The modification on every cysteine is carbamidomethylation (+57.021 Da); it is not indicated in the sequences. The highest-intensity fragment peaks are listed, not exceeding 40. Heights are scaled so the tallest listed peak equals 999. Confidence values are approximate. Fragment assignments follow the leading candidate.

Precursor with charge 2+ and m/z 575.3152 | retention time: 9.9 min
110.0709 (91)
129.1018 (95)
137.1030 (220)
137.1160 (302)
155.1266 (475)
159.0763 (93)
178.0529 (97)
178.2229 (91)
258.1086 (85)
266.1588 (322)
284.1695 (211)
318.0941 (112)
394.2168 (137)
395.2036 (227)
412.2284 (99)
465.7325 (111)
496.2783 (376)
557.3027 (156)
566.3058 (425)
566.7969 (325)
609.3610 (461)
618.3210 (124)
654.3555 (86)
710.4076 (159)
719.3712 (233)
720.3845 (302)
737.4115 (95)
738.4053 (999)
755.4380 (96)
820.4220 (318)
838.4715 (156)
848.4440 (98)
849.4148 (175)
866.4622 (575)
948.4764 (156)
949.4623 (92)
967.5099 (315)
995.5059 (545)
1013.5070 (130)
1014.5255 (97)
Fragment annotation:
137.1160	y1-H2O
155.1266	y1
258.1086	internal EQ
266.1588	y2-H2O
284.1695	y2
394.2168	y3-H2O
395.2036	y3-NH3
412.2284	y3
496.2783	b4
566.3058	parent-H2O²⁺
566.7969	parent-NH3²⁺
609.3610	b5
654.3555	y5
710.4076	a6
738.4053	b6
838.4715	a7
848.4440	b7-H2O
866.4622	b7
967.5099	a8
995.5059	b8
Assignment: R[Label:13C(6)15N(4)]VTELEQEK[Label:13C(6)15N(2)] - 0.99
Formula: C35[13C]12H82N8[15N]6O18; Calculated mass: 1148.6156 Da; Explained intensity: 69%; From protein: Unconventional myosin-Va (MYO5A, Q9Y4I1); Location: 1161-1169; Measured neutral mass: 1148.616 Da; Stretches of unproven order: R1-E4

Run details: The sample was obtained from Homo sapiens. Experimental condition: strain: PC-3; material: cells; extract: streptavidin pull-down of APEX-biotinylated proteins; silac mix: light empty-vector APEX control and heavy APEX-G3BP1. The digesting enzyme was trypsin. For these measurements the instrument was Orbitrap Fusion Lumos and fragmentation was done by HCD.